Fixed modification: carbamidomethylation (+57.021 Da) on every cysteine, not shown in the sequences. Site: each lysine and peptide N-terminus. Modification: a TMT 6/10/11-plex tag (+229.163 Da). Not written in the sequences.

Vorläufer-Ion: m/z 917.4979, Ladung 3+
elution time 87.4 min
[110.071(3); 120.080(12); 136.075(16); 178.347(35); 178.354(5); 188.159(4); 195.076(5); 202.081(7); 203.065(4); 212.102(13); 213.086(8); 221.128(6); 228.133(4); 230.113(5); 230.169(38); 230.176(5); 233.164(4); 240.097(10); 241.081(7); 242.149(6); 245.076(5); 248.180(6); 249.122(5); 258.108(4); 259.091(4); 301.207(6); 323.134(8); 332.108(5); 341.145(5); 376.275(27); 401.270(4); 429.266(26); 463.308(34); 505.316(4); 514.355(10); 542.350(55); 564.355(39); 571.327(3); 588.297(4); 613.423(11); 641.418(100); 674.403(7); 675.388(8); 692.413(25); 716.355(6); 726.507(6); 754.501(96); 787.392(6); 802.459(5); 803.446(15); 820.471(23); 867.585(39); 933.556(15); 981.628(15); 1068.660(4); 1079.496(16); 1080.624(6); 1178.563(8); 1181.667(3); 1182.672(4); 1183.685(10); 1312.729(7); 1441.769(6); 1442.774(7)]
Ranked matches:
#1 AQLVIINSDEEQTFLQQTSK - very strong
Precursor mass error: -6.7 ppm
Bonds covered: 19 of 19
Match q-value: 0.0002
Protein's organism: Mus musculus
Neutral mass: 2749.472 Da
Stretches of unproven order: none
Peak annotations: 376.275 (y_1+), 463.308 (y_2+), 564.355 (y_3+), 692.413 (y_4+), 820.471 (y_5+), 933.556 (y_6+), 1080.624 (y_7+), 1181.667 (y_8+), 301.207 (b_1+), 429.266 (b_2+), 542.350 (b_3+), 641.418 (b_4+), 754.501 (b_5+), 867.585 (b_6+), 981.628 (b_7+), 1068.660 (b_8+), 1183.685 (b_9+), 1312.729 (b_10+), 1441.769 (b_11+), 674.403 (y_4-H2O+), 675.388 (y_4-NH3+), 802.459 (y_5-H2O+), 803.446 (y_5-NH3+), 401.270 (a_2+), 514.355 (a_3+), 613.423 (a_4+), 726.507 (a_5+), 202.081 (int(NS)), 203.065 (int(SD)), 212.102 (int(QT-H2O)), 221.128 (int(TF-CO)), 228.133 (int(IN)), 230.113 (int(QT)), 240.097 (int(EQ-H2O)), 241.081 (int(EE-H2O)), 242.149 (int(QL)), 245.076 (int(DE)), 249.122 (int(TF)), 258.108 (int(EQ)), 259.091 (int(EE)), 332.108 (int(SDE)), 120.080 (immonium F), 230.169 (cleaved tag), 1182.672 (y_8+ isotope), 1442.774 (b_11+ isotope)

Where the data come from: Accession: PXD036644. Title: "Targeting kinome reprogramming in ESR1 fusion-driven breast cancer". The study's record names Homo sapiens and Mus musculus. The study profiles proteome, phosphoproteome and enriched kinome of estrogen receptor-positive breast cancer patient-derived xenograft tumors, including ESR1 fusion-driven models, to find kinase reprogramming that could be targeted. Tumors were compared in multiplexed TMT experiments with deep fractionation and by targeted kinobead assays. Sample conditions: material: patient-derived xenograft tumor; clinical group: ER-positive breast cancer; fraction: 04. Proteolysis: trypsin. Recorded with HCD fragmentation (instrument: LTQ Orbitrap).